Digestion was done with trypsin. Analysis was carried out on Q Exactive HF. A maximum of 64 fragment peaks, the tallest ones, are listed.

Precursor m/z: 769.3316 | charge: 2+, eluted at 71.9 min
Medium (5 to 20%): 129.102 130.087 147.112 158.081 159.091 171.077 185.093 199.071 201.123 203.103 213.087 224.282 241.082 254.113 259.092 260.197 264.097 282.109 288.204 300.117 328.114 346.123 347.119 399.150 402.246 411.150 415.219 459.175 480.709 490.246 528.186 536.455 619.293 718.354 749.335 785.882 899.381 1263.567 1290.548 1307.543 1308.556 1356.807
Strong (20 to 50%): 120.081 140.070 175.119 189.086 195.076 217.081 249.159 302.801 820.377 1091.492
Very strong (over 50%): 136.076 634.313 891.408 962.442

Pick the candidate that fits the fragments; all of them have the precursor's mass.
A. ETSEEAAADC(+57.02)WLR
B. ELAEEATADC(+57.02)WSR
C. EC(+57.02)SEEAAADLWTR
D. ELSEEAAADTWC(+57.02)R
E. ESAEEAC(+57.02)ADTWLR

A: ETSEEAAADC(+57.02)WLR. Looking at matched b and y ions, we get 9 for A, 1 for B, 1 for C, 1 for D and 3 for E.

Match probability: 99%
Peaks accounted for: 159.09 = imm(W), 175.12 = y1, 203.10 = a2, 213.09 = b2-H2O, 288.20 = y2, 300.12 = b3-H2O, 328.11 = SEE-H2O internal, 346.12 = SEE internal, 634.31 = y4, 749.34 = y5, 820.38 = y6, 891.41 = y7, 962.44 = y8, 1091.49 = y9, 1290.55 = y11-NH3, 1307.54 = y11, 1308.56 = y11+i